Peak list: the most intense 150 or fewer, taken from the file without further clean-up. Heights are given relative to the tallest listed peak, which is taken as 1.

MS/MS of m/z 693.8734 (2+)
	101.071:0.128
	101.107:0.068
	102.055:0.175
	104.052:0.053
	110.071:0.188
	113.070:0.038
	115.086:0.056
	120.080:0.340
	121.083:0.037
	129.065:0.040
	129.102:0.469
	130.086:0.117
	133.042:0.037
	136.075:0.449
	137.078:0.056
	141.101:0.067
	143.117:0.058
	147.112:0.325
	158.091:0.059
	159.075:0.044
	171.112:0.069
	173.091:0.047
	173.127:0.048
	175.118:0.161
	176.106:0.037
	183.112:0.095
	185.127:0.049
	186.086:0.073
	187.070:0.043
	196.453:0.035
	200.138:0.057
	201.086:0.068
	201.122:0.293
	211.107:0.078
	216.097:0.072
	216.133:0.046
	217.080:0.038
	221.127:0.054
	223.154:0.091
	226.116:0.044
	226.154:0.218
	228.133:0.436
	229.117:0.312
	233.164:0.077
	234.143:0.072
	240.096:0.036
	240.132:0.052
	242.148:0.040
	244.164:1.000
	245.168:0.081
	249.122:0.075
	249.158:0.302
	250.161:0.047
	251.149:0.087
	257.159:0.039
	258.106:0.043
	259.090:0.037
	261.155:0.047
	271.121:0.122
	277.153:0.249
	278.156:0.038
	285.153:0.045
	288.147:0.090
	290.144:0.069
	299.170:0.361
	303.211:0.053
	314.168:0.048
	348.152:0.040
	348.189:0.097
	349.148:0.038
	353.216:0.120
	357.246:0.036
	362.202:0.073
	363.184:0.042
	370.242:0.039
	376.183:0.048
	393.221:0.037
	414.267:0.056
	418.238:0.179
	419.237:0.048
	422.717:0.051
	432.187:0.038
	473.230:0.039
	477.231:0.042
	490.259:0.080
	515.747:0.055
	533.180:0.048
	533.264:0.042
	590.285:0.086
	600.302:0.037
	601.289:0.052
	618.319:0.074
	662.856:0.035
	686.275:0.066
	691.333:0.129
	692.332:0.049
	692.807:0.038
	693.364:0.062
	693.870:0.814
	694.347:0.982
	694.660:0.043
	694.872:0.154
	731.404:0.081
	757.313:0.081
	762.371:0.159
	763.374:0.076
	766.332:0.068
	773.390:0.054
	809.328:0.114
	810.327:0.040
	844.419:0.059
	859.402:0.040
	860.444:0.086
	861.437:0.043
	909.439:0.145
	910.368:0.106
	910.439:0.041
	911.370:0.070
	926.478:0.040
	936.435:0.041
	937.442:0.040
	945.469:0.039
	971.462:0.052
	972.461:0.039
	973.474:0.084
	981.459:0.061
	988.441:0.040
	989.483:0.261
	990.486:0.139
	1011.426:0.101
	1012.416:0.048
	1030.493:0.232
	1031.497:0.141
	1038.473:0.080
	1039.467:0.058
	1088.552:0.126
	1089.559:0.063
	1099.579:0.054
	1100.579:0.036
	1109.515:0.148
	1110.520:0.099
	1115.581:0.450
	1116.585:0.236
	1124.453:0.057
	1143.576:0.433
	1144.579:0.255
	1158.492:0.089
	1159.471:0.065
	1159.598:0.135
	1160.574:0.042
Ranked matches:
1. MRPSTSLAEGLPK, secure
Modifications: none | Theoretical neutral mass: 1385.7337 Da | Error: -1.0 ppm | Matched intensity: 34% | Source protein: Superoxide dismutase [Cu-Zn] (SOD3, A0A671WDQ2) | Precursor neutral mass: 1385.732 Da | Stretches of unproven order: M1-R2, P3-L7
Peak labels: 101.107 [imm(K)]; 102.055 [imm(E)]; 104.052 [imm(M)]; 129.102 [y1-H2O]; 130.086 [y1-NH3]; 147.112 [y1]; 226.154 [y2-H2O]; 240.096 [internal AEG-H2O]; 244.164 [y2]; 245.168 [y2 iso1]; 258.106 [internal AEG]; 271.121 [b2-NH3]; 288.147 [b2]; 314.168 [internal LAE]; 357.246 [y3]; 414.267 [y4]; 422.717 [b8²⁺]; 515.747 [b10²⁺]; 693.870 [parent²⁺]; 773.390 [b7]; 844.419 [b8]; 945.469 [a9]; 973.474 [b9]; 1030.493 [b10]; 1031.497 [b10 iso1]; 1099.579 [y11]; 1100.579 [y11 iso1]; 1115.581 [a11]; 1116.585 [a11 iso1]; 1143.576 [b11]; 1144.579 [b11 iso1]

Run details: Species sampled: Sparus aurata. The sample: material: skin mucus; treatment: hypoxia. Proteins were cut into peptides with trypsin. Acquisition instrument: Q Exactive.